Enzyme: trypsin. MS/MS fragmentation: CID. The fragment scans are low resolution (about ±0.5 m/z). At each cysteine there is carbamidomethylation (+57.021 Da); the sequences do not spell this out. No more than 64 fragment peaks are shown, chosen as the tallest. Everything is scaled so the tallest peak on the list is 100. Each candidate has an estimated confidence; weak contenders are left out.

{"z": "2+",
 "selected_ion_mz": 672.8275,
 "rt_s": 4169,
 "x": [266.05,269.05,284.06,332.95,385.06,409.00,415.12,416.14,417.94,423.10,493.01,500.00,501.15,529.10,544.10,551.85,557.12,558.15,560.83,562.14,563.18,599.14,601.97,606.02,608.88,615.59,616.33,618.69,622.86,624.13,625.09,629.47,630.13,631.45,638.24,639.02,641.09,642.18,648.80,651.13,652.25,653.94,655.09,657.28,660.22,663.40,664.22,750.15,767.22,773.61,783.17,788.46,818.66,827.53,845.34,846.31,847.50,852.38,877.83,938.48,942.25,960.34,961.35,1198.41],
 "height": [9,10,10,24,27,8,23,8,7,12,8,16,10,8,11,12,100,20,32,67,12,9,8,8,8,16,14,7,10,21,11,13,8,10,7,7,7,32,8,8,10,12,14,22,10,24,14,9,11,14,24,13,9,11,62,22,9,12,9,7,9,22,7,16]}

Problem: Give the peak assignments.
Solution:
  284.06 y2 +HK
  415.12 y3 +M
  562.14 y4 +F
  788.46 y6 +IL
  845.34 y7 +G
  423.10 y7²⁺
  960.34 y8 +D
  560.83 y9²⁺ +C
  385.06 b3 +(pyro)-QIC
  500.00 b4 +D
  557.12 b5 +G
  783.17 b7 +IL
  1198.41 b10 +FMH
  266.05 y2-H2O
  544.10 y4-H2O
  652.25 b6-H2O
  529.10 a5
  642.18 a6
  416.14 y3 M+1
  558.15 b5 M+1
  563.18 y4 M+1
  846.31 y7 M+1
  961.35 y8 M+1

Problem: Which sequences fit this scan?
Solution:
1. (pyro)-QICDGILFMHK - 0.99